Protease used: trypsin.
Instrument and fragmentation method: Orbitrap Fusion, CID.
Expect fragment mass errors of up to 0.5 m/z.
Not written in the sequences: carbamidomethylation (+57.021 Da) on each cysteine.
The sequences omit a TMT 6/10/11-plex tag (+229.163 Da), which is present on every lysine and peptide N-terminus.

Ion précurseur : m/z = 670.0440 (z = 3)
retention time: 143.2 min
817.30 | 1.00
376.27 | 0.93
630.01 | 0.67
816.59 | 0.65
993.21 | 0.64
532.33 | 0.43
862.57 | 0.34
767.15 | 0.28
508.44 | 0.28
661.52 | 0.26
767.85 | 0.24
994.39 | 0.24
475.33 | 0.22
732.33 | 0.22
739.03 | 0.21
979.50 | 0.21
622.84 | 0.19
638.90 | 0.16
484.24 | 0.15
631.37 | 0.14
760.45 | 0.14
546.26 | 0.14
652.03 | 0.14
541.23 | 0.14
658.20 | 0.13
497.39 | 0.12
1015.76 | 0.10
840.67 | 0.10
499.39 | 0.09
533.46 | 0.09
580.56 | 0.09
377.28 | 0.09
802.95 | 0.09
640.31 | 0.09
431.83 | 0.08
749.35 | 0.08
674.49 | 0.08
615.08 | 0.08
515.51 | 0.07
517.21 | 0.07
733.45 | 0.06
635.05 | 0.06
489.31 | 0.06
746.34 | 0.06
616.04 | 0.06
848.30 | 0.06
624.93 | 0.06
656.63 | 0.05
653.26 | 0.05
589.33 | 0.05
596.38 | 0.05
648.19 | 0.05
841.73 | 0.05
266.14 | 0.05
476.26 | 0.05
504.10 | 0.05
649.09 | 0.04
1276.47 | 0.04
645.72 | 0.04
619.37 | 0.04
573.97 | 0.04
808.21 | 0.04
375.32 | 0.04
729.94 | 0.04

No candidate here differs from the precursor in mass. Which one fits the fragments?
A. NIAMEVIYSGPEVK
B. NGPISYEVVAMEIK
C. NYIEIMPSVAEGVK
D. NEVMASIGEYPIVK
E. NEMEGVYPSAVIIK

Final answer: C, NYIEIMPSVAEGVK. Number of matched b and y ions: 2 for A, 5 for B, 13 for C, 6 for D and 4 for E.

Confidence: 99%
Ions assigned:
y1 +K 376.27
y2 +V 475.33
y3 +G 532.33
y4 +E 661.52
y8 1015.76
y8²⁺ 508.44
y9²⁺ +M 573.97
b4 749.35
b5 +I 862.57
b5²⁺ 431.83
b6²⁺ +M 497.39
b7²⁺ +P 546.26
b8²⁺ +S 589.33
b9 +V 1276.47
b9²⁺ 638.90
b10²⁺ +A 674.49
b11²⁺ +E 739.03
b12²⁺ +G 767.85
b13²⁺ +V 817.30
y8-H2O²⁺ 499.39
b2-H2O 489.31
b8-H2O²⁺ 580.56
b11-H2O²⁺ 729.94
b9-H2O²⁺ or y10²⁺ 630.01
y5 or b4-NH3 732.33
y1 iso1 377.28
y2 iso1 476.26
y3 iso1 533.46